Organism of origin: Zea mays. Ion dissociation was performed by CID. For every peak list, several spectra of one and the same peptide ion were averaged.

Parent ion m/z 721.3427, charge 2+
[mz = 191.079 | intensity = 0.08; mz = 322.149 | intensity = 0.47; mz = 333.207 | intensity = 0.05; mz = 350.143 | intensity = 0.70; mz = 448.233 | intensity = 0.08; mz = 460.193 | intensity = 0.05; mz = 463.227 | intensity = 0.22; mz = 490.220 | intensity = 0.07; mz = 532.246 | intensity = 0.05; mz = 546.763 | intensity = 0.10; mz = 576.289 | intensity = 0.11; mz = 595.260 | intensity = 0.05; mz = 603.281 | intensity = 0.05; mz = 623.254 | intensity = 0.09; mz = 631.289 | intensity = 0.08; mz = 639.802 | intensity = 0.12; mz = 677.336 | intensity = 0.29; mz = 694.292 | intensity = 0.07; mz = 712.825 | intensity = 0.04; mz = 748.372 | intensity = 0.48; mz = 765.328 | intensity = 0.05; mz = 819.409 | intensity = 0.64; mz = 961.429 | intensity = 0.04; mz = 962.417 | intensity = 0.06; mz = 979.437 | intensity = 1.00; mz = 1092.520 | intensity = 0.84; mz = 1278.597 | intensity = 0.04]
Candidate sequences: {"YWLC[Carbamidomethyl]AATQDSVK": 0.99}
Elemental formula: C64H96N16O20S | Theoretical neutral mass: 1440.6708 Da | Intensity explained: 97%
Identified fragments:
* 979.437 = y9+
* 1092.520 = y10+
* 350.143 = b2+
* 819.409 = y8+
* 748.372 = y7+
* 322.149 = a2+
* 677.336 = y6+
* 463.227 = b3+
* 639.802 = y11++
* 576.289 = y5+
* 546.763 = y10++
* 623.254 = b4+
* 448.233 = y4+
* 631.289 = y11-NH3++
* 694.292 = b5+
* 490.220 = y9++
* 962.417 = y9-NH3+
* 765.328 = b6+
* 333.207 = y3+
* 595.260 = a4+
* 460.193 = internal WLC[Carbamidomethyl]
* 712.825 = precursor-NH3++
* 961.429 = y9-H2O+
* 1278.597 = y11+